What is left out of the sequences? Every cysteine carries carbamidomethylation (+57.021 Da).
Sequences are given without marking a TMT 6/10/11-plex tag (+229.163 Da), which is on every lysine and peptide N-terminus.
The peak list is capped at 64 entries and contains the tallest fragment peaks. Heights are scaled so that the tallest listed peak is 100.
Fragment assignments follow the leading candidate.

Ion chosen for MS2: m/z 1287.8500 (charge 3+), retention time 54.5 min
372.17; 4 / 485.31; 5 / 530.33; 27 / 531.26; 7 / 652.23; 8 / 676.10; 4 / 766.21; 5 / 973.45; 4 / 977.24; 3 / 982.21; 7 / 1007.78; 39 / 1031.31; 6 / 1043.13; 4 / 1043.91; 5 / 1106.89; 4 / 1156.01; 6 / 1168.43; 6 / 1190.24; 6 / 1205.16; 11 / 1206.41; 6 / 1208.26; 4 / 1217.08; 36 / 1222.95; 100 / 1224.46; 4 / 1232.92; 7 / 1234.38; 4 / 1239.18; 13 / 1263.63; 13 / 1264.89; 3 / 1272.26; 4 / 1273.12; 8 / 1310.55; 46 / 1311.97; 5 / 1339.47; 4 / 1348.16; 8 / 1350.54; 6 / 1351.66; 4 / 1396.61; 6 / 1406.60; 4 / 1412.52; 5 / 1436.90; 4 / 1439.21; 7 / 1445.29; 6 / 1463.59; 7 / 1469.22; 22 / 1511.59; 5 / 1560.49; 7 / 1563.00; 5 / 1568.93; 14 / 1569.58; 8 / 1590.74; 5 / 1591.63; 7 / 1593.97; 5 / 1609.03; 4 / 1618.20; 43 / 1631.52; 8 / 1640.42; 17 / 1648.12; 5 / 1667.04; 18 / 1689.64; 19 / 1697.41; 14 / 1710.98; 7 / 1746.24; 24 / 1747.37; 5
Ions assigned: y3 at 530.33 | b4 at 652.23 | b10 at 1350.54 | b15(2+) at 973.45 | b19(2+) at 1217.08 | b22(2+) at 1396.61 | b25(2+) at 1609.03 | b26(2+) at 1667.04 | y20-H3PO4(2+) at 1264.89 | b16-H3PO4(2+) at 982.21 | b20-H3PO4(2+) at 1232.92 | b25-H3PO4(2+) at 1560.49 | y3 isotope at 531.26 | b10 isotope at 1351.66
Possible sequences:
1. DLGHPVEEEDELES[+79.9663]GDQEDEDDES[+79.9663]EDPGK (prob. 90%)
Modifications: phosphorylation on S14 and phosphorylation on S24 | Precursor error: +1.1 ppm | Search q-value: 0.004 | From protein: General vesicular transport factor p115 (USO1, O60763) | Position in protein: 929-957 | Taxon: Homo sapiens

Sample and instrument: The sample is from Homo sapiens. The study examines how short (3 h) amino acid withdrawal remodels the phosphoproteome of cytosolic and nuclear fractions of HEK293T cells. Fractionated samples from fed and starved cells were combined by TMT labelling, enriched for phosphopeptides and split into high-pH fractions. Sample details: strain: HEK293T; material: cells; extract: phosphopeptide enrichment (Fe-NTA); fraction: 2. Proteins were proteolysed with trypsin. Mass spectrometer Orbitrap Fusion Lumos, fragmentation CID. Fragment masses are of low resolution, good to about 0.5 m/z.